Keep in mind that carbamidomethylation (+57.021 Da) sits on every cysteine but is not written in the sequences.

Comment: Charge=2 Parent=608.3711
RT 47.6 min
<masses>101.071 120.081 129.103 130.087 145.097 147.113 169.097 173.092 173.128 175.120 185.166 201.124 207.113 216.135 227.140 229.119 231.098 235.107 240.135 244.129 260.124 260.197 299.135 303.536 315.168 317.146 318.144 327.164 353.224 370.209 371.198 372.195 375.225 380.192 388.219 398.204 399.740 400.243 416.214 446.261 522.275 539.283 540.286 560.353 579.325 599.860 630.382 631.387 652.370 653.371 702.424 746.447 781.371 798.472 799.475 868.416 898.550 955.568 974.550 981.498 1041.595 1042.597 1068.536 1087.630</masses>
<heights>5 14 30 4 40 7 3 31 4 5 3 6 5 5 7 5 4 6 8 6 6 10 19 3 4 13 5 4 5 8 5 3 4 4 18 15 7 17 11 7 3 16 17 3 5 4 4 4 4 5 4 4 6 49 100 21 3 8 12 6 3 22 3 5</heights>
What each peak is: 147.113 [y1 +K]; 746.447 [y7]; 974.550 [y9 +DL]; 1087.630 [y10 +I]; 898.550 [b8]; 955.568 [b9 +G]; 129.103 [y1-H2O]; 130.087 [y1-NH3]; 244.129 [y2-NH3]; 599.860 [precursor-NH3 2+]
Candidate sequences:
1. KIDLTLTIGNK: highly likely
Chemical formula: C54H98N14O17
Theoretical neutral mass: 1214.7234 Da
Precursor error: +3.5 ppm
Cleavages seen: 6 of 10
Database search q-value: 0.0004
Precursor neutral mass: 1214.728 Da
Residues whose order the peaks leave open: D3-L4, T5-I8

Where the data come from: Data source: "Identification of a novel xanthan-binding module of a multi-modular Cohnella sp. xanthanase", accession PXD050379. Taxon: Cohnella sp. Sample conditions: strain: 56 VKM B-36720; genome: JAZDQE000000000; material: culture supernatant (secretome); extract: in-gel tryptic digest. The digestion used trypsin. The instrument was Q Exactive HF, and the fragmentation method was HCD.